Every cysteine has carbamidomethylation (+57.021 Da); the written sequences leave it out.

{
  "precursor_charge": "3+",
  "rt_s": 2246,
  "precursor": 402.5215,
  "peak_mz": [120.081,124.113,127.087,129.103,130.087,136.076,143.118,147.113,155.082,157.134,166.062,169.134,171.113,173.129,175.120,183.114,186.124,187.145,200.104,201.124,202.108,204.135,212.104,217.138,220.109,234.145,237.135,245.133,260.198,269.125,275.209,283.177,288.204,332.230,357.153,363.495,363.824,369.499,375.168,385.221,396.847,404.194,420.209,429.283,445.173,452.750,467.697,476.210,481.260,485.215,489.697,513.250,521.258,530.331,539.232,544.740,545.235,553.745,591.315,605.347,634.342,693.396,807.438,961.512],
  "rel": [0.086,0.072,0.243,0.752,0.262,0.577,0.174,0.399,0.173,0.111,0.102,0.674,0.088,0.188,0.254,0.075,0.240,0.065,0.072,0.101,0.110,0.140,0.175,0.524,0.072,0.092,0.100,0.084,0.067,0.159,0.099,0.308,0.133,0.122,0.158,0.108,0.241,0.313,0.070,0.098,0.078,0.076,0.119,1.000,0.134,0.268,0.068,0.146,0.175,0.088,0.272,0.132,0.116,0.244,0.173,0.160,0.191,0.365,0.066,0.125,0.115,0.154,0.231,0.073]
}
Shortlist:
#1 VHELNEEIGK with a calcium ion in place of two protons (+37.947 Da); the site is not settled (0.90)
Measured neutral mass: 1204.543 Da
Fragment ions:
* 129.103 = y1-H2O+
* 130.087 = y1-NH3+
* 147.113 = y1+
* 186.124 = y2-H2O+
* 204.135 = y2+
* 237.135 = b2+
* 369.499 = y9+++
* 396.847 = precursor-NH3+++
* 445.173 = b7++
* 476.210 = y8-H2O++
* 485.215 = y8++
* 544.740 = y9-H2O++
* 545.235 = y9-NH3++
* 553.745 = y9++

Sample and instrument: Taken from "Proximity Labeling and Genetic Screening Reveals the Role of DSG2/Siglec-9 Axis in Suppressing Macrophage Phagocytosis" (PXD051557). This one is from Homo sapiens. Conditions of this sample: strain: A375 melanoma cell line; material: cells; extract: streptavidin enrichment of biotinylated proteins. Protease: trypsin. Fragmentation was carried out by HCD, with Q Exactive as the instrument.